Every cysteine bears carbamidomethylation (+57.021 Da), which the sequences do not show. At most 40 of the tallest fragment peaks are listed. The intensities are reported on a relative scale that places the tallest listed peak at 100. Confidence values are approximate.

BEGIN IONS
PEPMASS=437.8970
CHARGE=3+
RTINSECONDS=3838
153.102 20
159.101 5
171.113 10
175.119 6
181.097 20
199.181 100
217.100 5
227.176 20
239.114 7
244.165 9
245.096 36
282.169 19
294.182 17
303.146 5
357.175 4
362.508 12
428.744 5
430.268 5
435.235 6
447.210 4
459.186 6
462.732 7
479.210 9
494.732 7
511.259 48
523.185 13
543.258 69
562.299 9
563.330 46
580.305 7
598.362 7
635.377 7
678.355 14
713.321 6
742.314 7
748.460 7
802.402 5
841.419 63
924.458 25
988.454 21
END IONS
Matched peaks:
  244.165 y2
  563.330 y4
  282.169 y4(2+)
  678.355 y5
  841.419 y6
  988.454 y7
  494.732 y7(2+)
  543.258 y8(2+)
  362.508 y8(3+)
  227.176 b2
  924.458 y7-CH4SO
  462.732 y7-CH4SO(2+)
  511.259 y8-CH4SO(2+)
  199.181 a2
  217.100 internal PM[Oxidation]-CO
  245.096 internal PM[Oxidation]
  523.185 internal PM[Oxidation]YD
Peptide call: IIPM[Oxidation]YDYRPK
How sure: firm, 99%
Modifications: oxidation on M4; Theoretical neutral mass: 1310.6693 Da; Precursor error: -0.1 ppm; Intensity explained: 73%; Order taken from the database: Y7-R8, P9-K10

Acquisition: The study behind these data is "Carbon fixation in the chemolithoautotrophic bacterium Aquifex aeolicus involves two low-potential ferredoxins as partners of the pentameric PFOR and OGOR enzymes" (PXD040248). The sample originates from Aquifex aeolicus. Recorded for this sample: strain: VF5; material: cells; medium: SME mineral medium with H2/CO2 and thiosulfate; time: late exponential phase; extract: soluble fraction. Protein digestion was performed with trypsin. Setup: Q Exactive, HCD.